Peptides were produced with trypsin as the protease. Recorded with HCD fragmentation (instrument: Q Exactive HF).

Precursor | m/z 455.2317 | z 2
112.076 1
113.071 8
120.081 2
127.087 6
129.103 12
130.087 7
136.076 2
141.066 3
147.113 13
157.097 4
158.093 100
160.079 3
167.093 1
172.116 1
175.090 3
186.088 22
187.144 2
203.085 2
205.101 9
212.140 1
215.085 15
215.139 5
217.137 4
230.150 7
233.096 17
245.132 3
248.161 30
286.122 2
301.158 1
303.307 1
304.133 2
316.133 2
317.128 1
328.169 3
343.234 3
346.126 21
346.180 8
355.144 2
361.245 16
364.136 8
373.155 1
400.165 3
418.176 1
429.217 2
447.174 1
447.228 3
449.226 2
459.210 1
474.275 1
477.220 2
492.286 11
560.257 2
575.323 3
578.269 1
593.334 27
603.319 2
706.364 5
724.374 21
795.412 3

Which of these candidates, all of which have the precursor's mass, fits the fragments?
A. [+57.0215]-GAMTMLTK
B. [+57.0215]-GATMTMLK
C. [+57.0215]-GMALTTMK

Selected: A, [+57.0215]-GAMTMLTK. b and y ions with a match: 10 for A, 6 for B and 4 for C.

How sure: 90%
Ions assigned:
147.113 y1
248.161 y2
361.245 y3
492.286 y4
593.334 y5
724.374 y6
795.412 y7
186.088 b2
317.128 b3
418.176 b4
129.103 y1-H2O
130.087 y1-NH3
230.150 y2-H2O
343.234 y3-H2O
474.275 y4-H2O
575.323 y5-H2O
706.364 y6-H2O
400.165 b4-H2O
158.093 a2
175.090 internal AM-CO
187.144 internal LT-CO
203.085 internal AM
205.101 internal MT-CO
215.085 internal MT-H2O
215.139 internal LT
217.137 internal ML-CO
233.096 internal MT
245.132 internal ML
286.122 internal AMT-H2O
304.133 internal AMT
328.169 internal TML-H2O
346.126 internal MTM-H2O
346.180 internal TML
364.136 internal MTM
447.228 internal TMLT
477.220 internal MTML